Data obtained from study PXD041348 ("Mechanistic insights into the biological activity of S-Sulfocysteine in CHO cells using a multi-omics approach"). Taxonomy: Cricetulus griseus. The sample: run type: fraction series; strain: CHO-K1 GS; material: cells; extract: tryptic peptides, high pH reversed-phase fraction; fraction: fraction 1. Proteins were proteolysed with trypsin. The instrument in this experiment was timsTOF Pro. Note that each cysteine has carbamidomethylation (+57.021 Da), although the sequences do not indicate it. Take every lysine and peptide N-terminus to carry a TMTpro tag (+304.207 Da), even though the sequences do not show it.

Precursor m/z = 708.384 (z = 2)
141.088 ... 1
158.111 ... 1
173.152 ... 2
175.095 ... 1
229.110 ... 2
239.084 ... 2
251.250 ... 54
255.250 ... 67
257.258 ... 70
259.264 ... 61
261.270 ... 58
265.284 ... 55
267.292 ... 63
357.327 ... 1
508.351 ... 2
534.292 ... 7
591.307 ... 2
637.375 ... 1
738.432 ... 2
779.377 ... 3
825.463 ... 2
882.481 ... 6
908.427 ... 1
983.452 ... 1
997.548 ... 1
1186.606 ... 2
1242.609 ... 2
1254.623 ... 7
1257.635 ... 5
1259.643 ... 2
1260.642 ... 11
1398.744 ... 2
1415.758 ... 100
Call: NDGSTEGK - 0.90
Modifications: only the fixed ones; Theoretical neutral mass: 1414.7549 Da; Backbone bonds with an ion: 5 of 7; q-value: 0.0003; Neutral mass: 1414.753 Da
Fragment assignments: 1415.76 precursor, 534.29 b2, 882.48 y6, 779.38 b5, 508.35 y2, 738.43 y4, 591.31 b3, 825.46 y5, 908.43 b6, 637.38 y3